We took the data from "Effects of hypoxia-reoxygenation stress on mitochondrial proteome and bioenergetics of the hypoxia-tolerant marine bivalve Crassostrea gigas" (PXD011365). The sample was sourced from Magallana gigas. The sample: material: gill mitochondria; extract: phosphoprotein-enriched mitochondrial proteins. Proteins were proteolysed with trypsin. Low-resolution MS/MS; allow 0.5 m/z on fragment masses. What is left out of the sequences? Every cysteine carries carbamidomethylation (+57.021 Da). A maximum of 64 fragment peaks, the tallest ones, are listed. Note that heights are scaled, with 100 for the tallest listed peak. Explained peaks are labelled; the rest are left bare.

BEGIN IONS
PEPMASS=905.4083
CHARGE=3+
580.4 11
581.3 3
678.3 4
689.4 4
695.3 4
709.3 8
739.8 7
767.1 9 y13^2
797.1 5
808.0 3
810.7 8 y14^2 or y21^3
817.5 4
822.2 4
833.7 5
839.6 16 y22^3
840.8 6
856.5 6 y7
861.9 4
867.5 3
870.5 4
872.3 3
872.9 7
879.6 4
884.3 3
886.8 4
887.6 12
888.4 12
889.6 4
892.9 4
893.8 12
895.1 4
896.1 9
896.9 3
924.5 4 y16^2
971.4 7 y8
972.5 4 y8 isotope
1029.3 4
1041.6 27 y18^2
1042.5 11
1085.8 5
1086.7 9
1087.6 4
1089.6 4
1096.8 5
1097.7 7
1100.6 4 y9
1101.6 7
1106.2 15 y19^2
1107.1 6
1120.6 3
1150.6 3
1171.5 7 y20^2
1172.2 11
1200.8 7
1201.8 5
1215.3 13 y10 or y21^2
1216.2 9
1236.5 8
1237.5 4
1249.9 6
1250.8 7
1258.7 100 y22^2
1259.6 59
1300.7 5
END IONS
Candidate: VVSSMEPHPMSPYGDEDFGYQTIK - 0.99
Modified residues: none
Molecular formula: C120H176N28O40S2
Monoisotopic mass: 2713.2040 Da
Precursor error: -0.3 ppm
Intensity explained: 38%
Residues the ladder does not order: P7-H8, P9-S11, P12-D15, F18-K24